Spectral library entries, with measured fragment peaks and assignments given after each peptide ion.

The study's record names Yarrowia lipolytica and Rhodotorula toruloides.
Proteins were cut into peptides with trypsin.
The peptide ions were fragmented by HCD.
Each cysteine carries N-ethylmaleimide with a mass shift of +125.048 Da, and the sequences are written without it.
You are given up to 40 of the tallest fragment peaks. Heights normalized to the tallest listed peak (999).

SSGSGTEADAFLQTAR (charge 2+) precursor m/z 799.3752
112.0862 75 Imm-R-NH3
147.0750 74 a2
157.0603 82 b2-H2O
157.1078 112 y1-H2O
175.0700 95 b2
175.1178 112 y1
178.3121 138
178.3311 77
214.0802 136 b3-H2O
246.1548 61 y2
253.1639 66
270.1068 58
270.1912 95
301.1138 62 b4-H2O
319.1237 79 b4
340.1228 63
347.2021 233 y3
396.1524 71
399.2329 117
441.1696 86
475.2610 285 y4
530.2461 171
570.2104 79
588.2374 79
588.3444 291 y5
613.3288 73
625.3087 65
735.4122 394 y6
771.4341 753
790.3665 98 precursor-H2O^2
806.4495 613 y7
921.4758 677 y8
992.5134 999 y9
1103.5411 79 y10-H2O
1121.5538 620 y10
1222.6011 273 y11
1261.6332 81
1279.6265 484 y12
1366.6694 85
1423.6721 73 y14
Conf.: 0.99

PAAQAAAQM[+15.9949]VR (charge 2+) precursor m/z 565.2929
136.2174 56
141.1011 662 a2
169.0959 852 b2
175.1187 134 y1
178.3132 233
200.1014 155 int(AQ)
240.1329 479 b3
257.1611 155 y2-NH3
271.1386 130 int(AAQ)
342.1753 91 int(AAQA)
351.1665 92 b4-NH3
368.1912 454 b4
421.2252 117 y3
422.2029 84 b5-NH3
439.2300 270 b5
481.7241 76
486.8528 284
486.9328 196
490.2816 76
504.8638 423
518.7552 163
521.7487 107
533.2914 525 precursor-CH4SO^2
549.2804 205 y4
556.3173 213 y5-CH4SO
556.7795 144 precursor-NH3^2
620.3176 431 y5
627.3583 262 y6-CH4SO
691.3535 971 y6
698.3931 465 y7-CH4SO
713.6492 75
762.3910 999 y7
795.4225 81
826.4541 263 y8-CH4SO
873.4324 102
890.4523 493 y8
897.4854 466 y9-CH4SO
961.4873 831 y9
968.5248 162 y10-CH4SO
1032.5229 340 y10
Conf.: 0.99

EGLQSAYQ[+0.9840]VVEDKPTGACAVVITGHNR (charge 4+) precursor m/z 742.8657
120.0806 129
129.1023 128
136.0756 216 Imm-Y
178.3157 419
254.1505 206
282.1446 149 b3-H2O
299.1715 167 y8^3
349.1911 104 y6^2
398.7267 139 y7^2
410.2029 242 b4-H2O
479.2225 109
483.2455 305 y4
550.2621 166
584.2930 432 y5
663.5828 211
663.8623 159
697.3768 607 y6
698.3624 163
733.8713 320
738.3591 143 precursor-H2O^4
740.7097 163 y20^3
760.8889 305 y14^2
795.0649 637 y21^3
796.4436 469 y7
797.4305 111
818.7459 488 y22^3
824.9311 149 y15^2
847.7564 999 y23^3
882.4427 134 y16^2
884.4393 321
890.4413 250 y24^3
946.9760 180 y17^2
966.5299 122
996.5034 479 y18^2
1010.0016 115
1046.0370 216 y19^2
1097.5083 155
1110.5691 107 y20^2
1196.5605 156
1271.1322 107 y23^2
Conf.: 0.95

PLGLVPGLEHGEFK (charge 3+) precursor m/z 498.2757
129.1012 49 y1-H2O
130.0851 25 y1-NH3
143.1167 62 int(LG-CO)
147.1116 37 y1
171.1115 80 int(LG)
183.1479 447 a2
211.1429 148 b2
225.1582 33
268.1643 93 b3
270.1800 54 int(GLV)
284.1955 119 int(LGL)
294.1800 132 y2
309.1546 50 y5^2
353.2533 73 a4
355.2693 56
381.2487 109 b4
383.2635 31 int(LGLV)
397.2062 25 int(PGLE)
452.3221 31 a5
458.7264 21 y8^2
480.2430 64 y4
480.3172 93 b5
507.2550 999 y9^2
534.2670 27 int(PGLEH)
556.7892 184 y10^2
600.3241 48 b12^2
617.3029 104 y5
634.3911 59 b7
641.8420 208 y12^2
698.3834 84 y13^2
720.3294 89
746.3452 79 y6
859.4276 27 y7
867.3987 59
885.4065 32
916.4503 110 y8
989.5020 27
995.4893 41 y9-H2O
1013.5020 858 y9
1112.5681 31 y10
Conf.: 0.99